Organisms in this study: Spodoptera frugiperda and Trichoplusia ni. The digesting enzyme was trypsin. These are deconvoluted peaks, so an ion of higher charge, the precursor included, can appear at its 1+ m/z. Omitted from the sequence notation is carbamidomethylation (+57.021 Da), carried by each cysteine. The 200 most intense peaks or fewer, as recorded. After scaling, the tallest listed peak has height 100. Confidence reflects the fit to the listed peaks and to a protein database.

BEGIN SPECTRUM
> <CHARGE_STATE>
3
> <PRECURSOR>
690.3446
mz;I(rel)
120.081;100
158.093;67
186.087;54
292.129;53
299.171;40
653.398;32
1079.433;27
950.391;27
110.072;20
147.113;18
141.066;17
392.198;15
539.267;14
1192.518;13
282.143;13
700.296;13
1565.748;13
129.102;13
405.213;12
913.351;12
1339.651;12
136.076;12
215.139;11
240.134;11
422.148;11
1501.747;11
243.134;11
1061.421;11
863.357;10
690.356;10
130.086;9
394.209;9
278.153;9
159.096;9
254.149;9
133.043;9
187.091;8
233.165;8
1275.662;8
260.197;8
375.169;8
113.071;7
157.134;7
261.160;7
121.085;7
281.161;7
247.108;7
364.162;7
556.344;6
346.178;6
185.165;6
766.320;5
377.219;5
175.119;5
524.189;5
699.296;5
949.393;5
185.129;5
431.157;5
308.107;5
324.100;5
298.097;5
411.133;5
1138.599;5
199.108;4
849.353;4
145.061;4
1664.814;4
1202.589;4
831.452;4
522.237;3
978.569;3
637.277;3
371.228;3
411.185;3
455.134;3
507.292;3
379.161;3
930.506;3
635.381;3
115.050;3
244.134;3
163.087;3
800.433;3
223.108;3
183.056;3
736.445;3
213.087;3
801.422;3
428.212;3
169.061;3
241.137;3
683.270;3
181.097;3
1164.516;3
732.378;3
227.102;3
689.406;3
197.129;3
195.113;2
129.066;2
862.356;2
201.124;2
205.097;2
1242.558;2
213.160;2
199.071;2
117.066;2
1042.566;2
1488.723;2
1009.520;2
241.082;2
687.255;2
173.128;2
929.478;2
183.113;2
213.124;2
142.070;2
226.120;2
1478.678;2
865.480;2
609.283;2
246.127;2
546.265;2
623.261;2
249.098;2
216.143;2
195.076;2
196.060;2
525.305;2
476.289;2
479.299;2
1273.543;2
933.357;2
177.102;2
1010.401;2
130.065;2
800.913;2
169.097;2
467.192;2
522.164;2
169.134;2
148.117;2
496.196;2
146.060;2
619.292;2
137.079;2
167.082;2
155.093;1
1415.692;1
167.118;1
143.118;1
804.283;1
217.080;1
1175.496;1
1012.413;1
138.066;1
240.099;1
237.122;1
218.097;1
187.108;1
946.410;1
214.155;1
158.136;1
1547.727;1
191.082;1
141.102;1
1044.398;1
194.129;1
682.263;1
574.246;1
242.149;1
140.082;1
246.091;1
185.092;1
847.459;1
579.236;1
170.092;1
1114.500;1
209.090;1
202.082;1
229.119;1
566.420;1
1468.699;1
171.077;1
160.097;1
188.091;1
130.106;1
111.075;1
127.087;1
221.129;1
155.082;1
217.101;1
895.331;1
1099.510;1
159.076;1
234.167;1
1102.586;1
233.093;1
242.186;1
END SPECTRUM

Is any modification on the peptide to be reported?
Yes, it has oxidation on M12.

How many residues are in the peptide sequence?
The peptide has 18 residues.

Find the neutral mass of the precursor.
It comes to 2068.012 Da, via (m/z − 1.00728) × 3.

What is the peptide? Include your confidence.
SGFLVPEHCIEM[+15.9949]PPAQIK
Match probability: 0.99

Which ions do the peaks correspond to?
147.113 = y1 | 260.197 = y2 | 556.344 = y5 | 653.398 = y6 | 800.433 = y7 | 929.478 = y8 | 1042.566 = y9 | 1202.589 = y10 | 1339.651 = y11 | 1468.699 = y12 | 1565.748 = y13 | 1664.814 = y14 | 145.061 = b2 | 292.129 = b3 | 405.213 = b4 | 129.102 = y1-18 | 130.086 = y1-17 | 242.186 = y2-18 | 371.228 = y3-17 | 865.480 = y8-64 | 978.569 = y9-64 | 1138.599 = y10-64 | 1501.747 = y13-64 | 1547.727 = y13-18 | 117.066 = a2 | 377.219 = a4 | 364.162 = int PEH | 394.209 = int PPAQ | 507.292 = int PPAQI | 524.189 = int PEHC | 637.277 = int PEHCI | 766.320 = int PEHCIE | 110.072 = imm H | 120.081 = imm F | 133.043 = imm C(cam) | 111.075 = imm H 13C | 121.085 = imm F 13C | 130.106 = y1-18 13C | 148.117 = y1 13C

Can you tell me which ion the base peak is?
The peak at m/z 120.081 is imm F: the immonium ion of phenylalanine.

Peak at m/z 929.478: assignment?
m/z 929.478 is due to y8, that is, the last 8 residues (EMPPAQIK), charge 1+.